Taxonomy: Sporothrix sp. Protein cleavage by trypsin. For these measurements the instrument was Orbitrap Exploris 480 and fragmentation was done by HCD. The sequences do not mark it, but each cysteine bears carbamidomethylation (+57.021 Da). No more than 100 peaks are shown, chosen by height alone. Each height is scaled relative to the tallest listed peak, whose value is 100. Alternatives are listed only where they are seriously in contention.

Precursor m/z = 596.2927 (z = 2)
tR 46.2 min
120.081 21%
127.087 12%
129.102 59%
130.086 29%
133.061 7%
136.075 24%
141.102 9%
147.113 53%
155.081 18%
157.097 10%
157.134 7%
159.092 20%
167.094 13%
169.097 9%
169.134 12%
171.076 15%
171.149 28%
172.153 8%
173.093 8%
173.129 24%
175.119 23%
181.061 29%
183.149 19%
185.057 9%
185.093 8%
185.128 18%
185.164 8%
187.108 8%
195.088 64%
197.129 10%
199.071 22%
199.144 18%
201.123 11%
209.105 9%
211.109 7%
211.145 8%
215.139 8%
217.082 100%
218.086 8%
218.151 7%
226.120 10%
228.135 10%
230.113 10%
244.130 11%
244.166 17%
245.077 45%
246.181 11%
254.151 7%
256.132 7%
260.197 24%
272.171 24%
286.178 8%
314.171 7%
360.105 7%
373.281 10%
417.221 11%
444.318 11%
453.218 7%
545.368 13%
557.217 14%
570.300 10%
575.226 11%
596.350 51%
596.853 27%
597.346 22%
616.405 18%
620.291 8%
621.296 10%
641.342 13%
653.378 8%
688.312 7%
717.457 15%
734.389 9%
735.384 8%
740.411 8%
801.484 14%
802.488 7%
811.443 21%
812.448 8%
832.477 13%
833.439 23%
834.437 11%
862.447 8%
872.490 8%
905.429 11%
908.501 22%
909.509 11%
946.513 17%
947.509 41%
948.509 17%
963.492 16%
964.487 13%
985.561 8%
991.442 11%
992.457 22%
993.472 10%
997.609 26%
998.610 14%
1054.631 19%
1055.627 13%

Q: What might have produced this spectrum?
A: DEDDTATAILK (very strong)

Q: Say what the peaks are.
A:
129.102  y1-18
130.086  y1-17
147.113  y1
217.082  a2
218.086  a2 M+1
226.120  int. ATA-18
244.130  int. ATA
245.077  b2
260.197  y2
286.178  int. TAI
360.105  b3
373.281  y3
444.318  y4
545.368  y5
616.405  y6
717.457  y7
832.477  y8
947.509  y9
948.509  y9 M+1